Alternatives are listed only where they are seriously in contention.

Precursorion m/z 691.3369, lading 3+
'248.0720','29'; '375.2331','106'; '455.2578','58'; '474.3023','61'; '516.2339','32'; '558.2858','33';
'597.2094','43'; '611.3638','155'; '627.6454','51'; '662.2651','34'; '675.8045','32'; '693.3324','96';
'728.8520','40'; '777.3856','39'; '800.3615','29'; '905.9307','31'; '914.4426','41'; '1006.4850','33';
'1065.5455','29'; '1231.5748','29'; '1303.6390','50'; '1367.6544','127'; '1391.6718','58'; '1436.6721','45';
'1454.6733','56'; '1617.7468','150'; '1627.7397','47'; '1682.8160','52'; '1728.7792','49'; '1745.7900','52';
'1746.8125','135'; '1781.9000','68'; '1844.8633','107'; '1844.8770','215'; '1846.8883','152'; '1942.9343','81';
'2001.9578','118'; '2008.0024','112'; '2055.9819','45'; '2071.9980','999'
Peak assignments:
y3 +SLR	375.2331
y4 +V	474.3023
y5 +H	611.3638
y11	1367.6544
y12 +S	1454.6733
y13 +Y	1617.7468
y14 +Q	1745.7900
y15 +V	1844.8770
b5	455.2578
y11-CH4SO	1303.6390
y11-NH3++	675.8045
y12-H2O	1436.6721
y13-H2O++	800.3615
y14-NH3	1728.7792
y15-NH3++	914.4426
precursor	2071.9980
Candidates, best first:
#1 AGVVQYSHSQM(ox)QEHVSLR: 85%
PTMs: oxidation on M11 | Calculated monoisotopic mass: 2070.9905 Da | Cleavages seen: 8 of 17 | Taxon: Homo sapiens | Neutral mass: 2070.989 Da | Cleavage: one end was not made by the enzyme | Residues the ladder does not order: A1-V3, H8-E13, S16-R18

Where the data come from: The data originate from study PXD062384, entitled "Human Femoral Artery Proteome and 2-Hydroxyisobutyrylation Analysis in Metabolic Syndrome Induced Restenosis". Material from Homo sapiens was analysed. Digest: trypsin. Acquisition instrument: timsTOF Pro. These are deconvoluted peaks, so an ion of higher charge, the precursor included, can appear at its 1+ m/z.